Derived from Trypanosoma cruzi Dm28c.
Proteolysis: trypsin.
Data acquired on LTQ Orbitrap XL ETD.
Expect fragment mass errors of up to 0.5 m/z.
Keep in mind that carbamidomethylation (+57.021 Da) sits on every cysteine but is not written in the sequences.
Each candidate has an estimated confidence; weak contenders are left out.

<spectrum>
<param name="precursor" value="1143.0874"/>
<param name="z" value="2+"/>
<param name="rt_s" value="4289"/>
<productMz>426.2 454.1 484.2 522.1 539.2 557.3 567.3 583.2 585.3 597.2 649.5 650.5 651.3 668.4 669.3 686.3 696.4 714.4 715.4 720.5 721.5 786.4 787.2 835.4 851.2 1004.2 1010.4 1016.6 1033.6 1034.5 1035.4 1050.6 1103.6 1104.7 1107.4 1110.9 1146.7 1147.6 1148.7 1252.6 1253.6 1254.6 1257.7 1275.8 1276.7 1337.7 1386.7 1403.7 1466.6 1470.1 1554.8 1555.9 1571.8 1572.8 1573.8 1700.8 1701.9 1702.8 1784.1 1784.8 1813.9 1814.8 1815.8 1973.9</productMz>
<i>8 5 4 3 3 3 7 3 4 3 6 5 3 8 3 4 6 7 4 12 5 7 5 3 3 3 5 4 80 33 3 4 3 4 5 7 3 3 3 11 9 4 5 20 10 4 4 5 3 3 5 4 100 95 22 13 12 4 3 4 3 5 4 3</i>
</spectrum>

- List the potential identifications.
  EGGVELEPAQELPTDAFTLLR
Confidence: secure

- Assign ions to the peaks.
  649.5 y5; 720.5 y6; 835.4 y7; 1033.6 y9; 1146.7 y10; 1275.8 y11; 1403.7 y12; 1571.8 y14; 786.4 y14^2; 1700.8 y15; 851.2 y15^2; 1813.9 y16; 585.3 b6; 714.4 b7; 1010.4 b10; 1252.6 b12; 484.2 y4-18; 1016.6 y9-17; 1257.7 y11-18; 1386.7 y12-17; 1554.8 y14-17; 454.1 b5-18; 567.3 b6-18; 696.4 b7-18; 557.3 a6; 686.3 a7; 721.5 y6 iso1; 1034.5 y9 iso1; 1253.6 b12 iso1; 1276.7 y11 iso1; 1555.9 y14-17 iso1; 1572.8 y14 iso1; 1701.9 y15 iso1